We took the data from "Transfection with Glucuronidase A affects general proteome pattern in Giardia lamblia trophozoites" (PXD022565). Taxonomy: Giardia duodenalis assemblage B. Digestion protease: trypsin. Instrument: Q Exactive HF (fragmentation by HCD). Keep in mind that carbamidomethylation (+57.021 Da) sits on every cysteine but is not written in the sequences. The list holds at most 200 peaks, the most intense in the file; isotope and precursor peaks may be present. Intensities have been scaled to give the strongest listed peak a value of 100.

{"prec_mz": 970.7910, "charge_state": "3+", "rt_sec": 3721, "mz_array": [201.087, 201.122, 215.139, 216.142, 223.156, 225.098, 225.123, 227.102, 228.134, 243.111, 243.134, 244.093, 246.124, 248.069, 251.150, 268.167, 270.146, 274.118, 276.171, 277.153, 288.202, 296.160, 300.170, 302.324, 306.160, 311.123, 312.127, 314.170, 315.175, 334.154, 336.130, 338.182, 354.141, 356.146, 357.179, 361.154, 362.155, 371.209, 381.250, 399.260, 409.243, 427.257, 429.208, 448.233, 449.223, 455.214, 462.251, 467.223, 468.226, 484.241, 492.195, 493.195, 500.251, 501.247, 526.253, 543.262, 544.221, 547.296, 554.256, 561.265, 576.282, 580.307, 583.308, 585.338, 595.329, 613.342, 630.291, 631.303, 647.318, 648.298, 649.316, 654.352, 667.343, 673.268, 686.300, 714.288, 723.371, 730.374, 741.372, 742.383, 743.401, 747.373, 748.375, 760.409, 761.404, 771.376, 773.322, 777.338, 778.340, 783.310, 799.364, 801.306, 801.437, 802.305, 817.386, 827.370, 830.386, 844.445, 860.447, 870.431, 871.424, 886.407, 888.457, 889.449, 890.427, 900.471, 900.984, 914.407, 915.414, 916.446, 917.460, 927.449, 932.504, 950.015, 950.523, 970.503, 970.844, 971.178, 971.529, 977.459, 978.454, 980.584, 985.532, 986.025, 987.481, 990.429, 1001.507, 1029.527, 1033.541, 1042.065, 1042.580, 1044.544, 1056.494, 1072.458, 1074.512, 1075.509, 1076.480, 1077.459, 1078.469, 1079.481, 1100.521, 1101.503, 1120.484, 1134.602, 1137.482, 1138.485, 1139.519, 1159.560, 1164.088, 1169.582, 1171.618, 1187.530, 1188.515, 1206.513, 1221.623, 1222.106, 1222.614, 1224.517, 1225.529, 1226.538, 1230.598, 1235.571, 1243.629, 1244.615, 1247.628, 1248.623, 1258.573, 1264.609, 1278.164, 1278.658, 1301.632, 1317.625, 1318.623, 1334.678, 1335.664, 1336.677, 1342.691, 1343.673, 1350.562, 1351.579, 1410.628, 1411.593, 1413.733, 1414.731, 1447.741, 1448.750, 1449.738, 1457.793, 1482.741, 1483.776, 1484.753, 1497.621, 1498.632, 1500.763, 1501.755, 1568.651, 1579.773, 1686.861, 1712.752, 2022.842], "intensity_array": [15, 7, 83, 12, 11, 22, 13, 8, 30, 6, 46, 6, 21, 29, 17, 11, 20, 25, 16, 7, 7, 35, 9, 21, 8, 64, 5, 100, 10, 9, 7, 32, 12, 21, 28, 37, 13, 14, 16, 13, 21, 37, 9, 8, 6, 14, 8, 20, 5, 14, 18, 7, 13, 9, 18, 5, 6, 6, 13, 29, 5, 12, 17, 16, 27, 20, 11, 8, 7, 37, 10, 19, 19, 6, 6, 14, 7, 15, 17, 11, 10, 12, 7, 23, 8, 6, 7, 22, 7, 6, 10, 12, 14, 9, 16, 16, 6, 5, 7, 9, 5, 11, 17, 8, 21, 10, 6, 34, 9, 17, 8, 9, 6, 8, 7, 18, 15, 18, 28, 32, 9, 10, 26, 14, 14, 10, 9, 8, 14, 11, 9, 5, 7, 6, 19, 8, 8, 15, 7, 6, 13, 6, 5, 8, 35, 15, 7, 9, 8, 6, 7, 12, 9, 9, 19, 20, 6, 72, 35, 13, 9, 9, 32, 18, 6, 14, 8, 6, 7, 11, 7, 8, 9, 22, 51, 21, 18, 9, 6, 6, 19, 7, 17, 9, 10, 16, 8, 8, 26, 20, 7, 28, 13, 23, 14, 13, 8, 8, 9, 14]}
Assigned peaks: 311.123 = y2 +YE | 561.265 = y4 +HI | 648.298 = y5 +S | 777.338 = y6 +E | 890.427 = y7 +L | 977.459 = y8 +S | 1137.482 = y9 +C | 1224.517 = y10 +S | 1497.621 = y12 +SW | 1568.651 = y13 +A | 2022.842 = y17 | 243.134 = b2 +EI | 314.170 = b3 +A | 427.257 = b4 +L | 613.342 = b5 +W | 760.409 = b6 +F | 985.532 = b8 +KP | 1243.629 = b10 +EE | 1342.691 = b11 +V | 1413.733 = b12 +A | 1500.763 = b13 +S | 1686.861 = b14 +W | 543.262 = y4-H2O | 630.291 = y5-H2O | 1206.513 = y10-H2O | 225.123 = b2-H2O | 296.160 = b3-H2O | 409.243 = b4-H2O | 595.329 = b5-H2O | 1482.741 = b13-H2O | 1235.571 = b21-NH3++ | 215.139 = a2 | 399.260 = a4 | 585.338 = a5 | 201.122 = int. SL | 223.156 = int. HI-CO | 225.098 = int. SH | 227.102 = int. PE | 246.124 = int. SW-CO | 248.069 = int. SC | 251.150 = int. HI | 274.118 = int. SW | 276.171 = int. FK | 277.153 = int. IY | 300.170 = int. LW | 306.160 = int. WF-CO | 334.154 = int. WF | 336.130 = int. ESH-H2O | 338.182 = int. SHI | 354.141 = int. ESH | 356.146 = int. PEE | 361.154 = int. CSL | 371.209 = int. ALW | 455.214 = int. PEEV | 462.251 = int. WFK | 467.223 = int. LESH | 484.241 = int. KPEE | 501.247 = int. SHIY | 216.142 = a2 M+1 | 312.127 = y2 M+1 | 315.175 = b3 M+1 | 362.155 = int. CSL M+1 | 468.226 = int. LESH M+1 | 778.340 = y6 M+1 | 978.454 = y8 M+1 | 1138.485 = y9 M+1 | 1225.529 = y10 M+1 | 1226.538 = y10 M+2 | 1414.731 = b12 M+1 | 1498.632 = y12 M+1 | 1501.755 = b13 M+1
Proposed peptides: {"EIALWFKPEEVASWSCSLESHIYE": "secure"}
Chemical formula: C134H192N30O41S; Share of listed intensity explained: 51%; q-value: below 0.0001; Neutral mass: 2909.351 Da; Stretches of unproven order: E1-I2, H21-I22, Y23-E24